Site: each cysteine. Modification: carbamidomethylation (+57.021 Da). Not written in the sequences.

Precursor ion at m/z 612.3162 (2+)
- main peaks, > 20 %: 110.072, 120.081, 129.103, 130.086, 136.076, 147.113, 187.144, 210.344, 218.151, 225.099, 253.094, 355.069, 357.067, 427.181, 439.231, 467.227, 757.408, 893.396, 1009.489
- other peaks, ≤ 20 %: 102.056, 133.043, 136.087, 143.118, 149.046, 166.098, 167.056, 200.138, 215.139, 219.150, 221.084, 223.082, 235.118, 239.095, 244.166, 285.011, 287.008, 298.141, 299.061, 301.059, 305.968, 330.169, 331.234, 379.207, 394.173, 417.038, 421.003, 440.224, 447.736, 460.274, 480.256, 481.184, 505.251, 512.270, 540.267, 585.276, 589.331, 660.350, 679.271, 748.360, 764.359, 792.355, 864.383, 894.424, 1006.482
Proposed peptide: TIDHPAEEIAK - 0.99
Modifications: none | Chemical formula: C53H86N14O19 | Theoretical neutral mass: 1222.6194 Da | Mass error: -1.2 ppm | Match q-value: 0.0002 | Protein match: Probable butyrate kinase (buk2, Q181W4) | Residues: 30-40 | Observed mass: 1222.618 Da | Residues whose order the peaks leave open: T1-I2
Peak identities: {"102.056": "imm. E", "110.072": "imm. H", "129.103": "y1-H2O", "130.086": "y1-NH3", "147.113": "y1", "187.144": "a2", "200.138": "y2-H2O", "215.139": "b2", "218.151": "y2", "225.099": "int DH-CO", "235.118": "int HP", "253.094": "int DH", "298.141": "int PAE", "330.169": "b3", "331.234": "y3", "379.207": "y7^2", "427.181": "int PAEE", "439.231": "y8-NH3^2", "447.736": "y8^2", "460.274": "y4", "467.227": "b4", "505.251": "y9^2", "540.267": "int PAEEI", "589.331": "y5", "660.350": "y6", "757.408": "y7", "764.359": "b7", "893.396": "b8", "1006.482": "b9", "1009.489": "y9"}

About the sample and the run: The material is from Clostridioides difficile 630. Sample conditions: strain: 630; material: spores; extract: total spore proteins, urea 8 M. Proteins were cut into peptides with trypsin. For these measurements the instrument was Q Exactive HF and fragmentation was done by HCD.